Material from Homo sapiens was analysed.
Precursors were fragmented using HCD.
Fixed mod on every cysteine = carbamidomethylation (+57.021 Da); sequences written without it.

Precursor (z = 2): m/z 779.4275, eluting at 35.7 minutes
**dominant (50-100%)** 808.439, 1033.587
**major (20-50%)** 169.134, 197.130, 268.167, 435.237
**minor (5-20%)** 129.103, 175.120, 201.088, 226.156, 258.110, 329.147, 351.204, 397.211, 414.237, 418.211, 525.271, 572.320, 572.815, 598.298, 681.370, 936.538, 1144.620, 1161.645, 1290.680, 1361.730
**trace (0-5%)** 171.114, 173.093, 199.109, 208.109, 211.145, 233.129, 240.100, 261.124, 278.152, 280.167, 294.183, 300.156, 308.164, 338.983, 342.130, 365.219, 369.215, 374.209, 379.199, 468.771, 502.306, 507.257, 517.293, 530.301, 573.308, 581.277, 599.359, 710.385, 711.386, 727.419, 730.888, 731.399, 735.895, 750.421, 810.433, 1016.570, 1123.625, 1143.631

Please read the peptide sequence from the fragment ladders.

At charge 2+, a precursor m/z of 779.4275 gives a neutral mass of 1556.840 Da.

y ladder, starting at 19.018 for water plus a proton, read from the C-terminus:
y1 175.120: +156.102 = R
y3 435.237: +260.117 = a gap that may be L/I + M(+15.99), or P + Y (this step gives no order)
y4 598.298: +163.061 = Y
y5 711.386: +113.088 = L/I
y6 808.439: +97.053 = P
y7 936.538: +128.099 = K
y8 1033.587: +97.049 = P
y9 1161.645: +128.058 = Q
y10 1290.680: +129.035 = E
y11 1361.730: +71.050 = A
Remaining mass between the last y ion and MH+: 196.12 = a gap that may be P + V (this step gives no order)

Reading the b ions from the N-terminus, with a proton (1.007) as the start:
b2 197.130: +196.123 = a gap that may be P + V (this step gives no order)
b3 268.167: +71.037 = A
b4 397.211: +129.044 = E
b5 525.271: +128.060 = Q
b7 750.421: +225.150 = a gap that may be K + P (this step gives no order)
b(n) 1123.625: +373.204 = residues left unassigned
Mass difference, last b ion to MH+ minus H2O: 416.21 = residues left unassigned

Putting the steps together: <196.123>AEQPKPLY<260.117>R. This is not a full sequence. Read L as L or I.

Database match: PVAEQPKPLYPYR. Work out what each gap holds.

PV accounts for the 196.123 gap (calc. 196.121).
PY accounts for the 260.117 gap (calc. 260.116).
The whole peptide comes to 1556.835 Da, against 1556.840 measured.

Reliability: 0.99
Interpreted peaks: y8 = 1033.59; y6 = 808.44; a2 = 169.13; b2 = 197.13; y3 = 435.24; b3 = 268.17; b4 = 397.21; b5 = 525.27; y9 = 1161.65; y10 = 1290.68; y11 = 1361.73; internal AEQ = 329.15; internal PK = 226.16; y4 = 598.30; y9-NH3 2+ = 572.82; y1 = 175.12; y11 2+ = 681.37; y3-NH3 = 418.21; y7 = 936.54; internal EQ = 258.11; internal AE = 201.09; y9-NH3 = 1144.62; internal PKPLY = 599.36; b5-H2O = 507.26; b4-H2O = 379.20; y8-NH3 = 1016.57; a4 = 369.22; y5 = 711.39; internal EQ-H2O = 240.10; internal PLY = 374.21; internal KPLY = 502.31; b7 = 750.42; internal YP = 261.12; b10 = 1123.63; y7 2+ = 468.77; y8 2+ = 517.29; internal YP-CO = 233.13; internal VAE = 300.16; internal AE-CO = 173.09; internal VA = 171.11; internal PL = 211.15; y4-NH3 = 581.28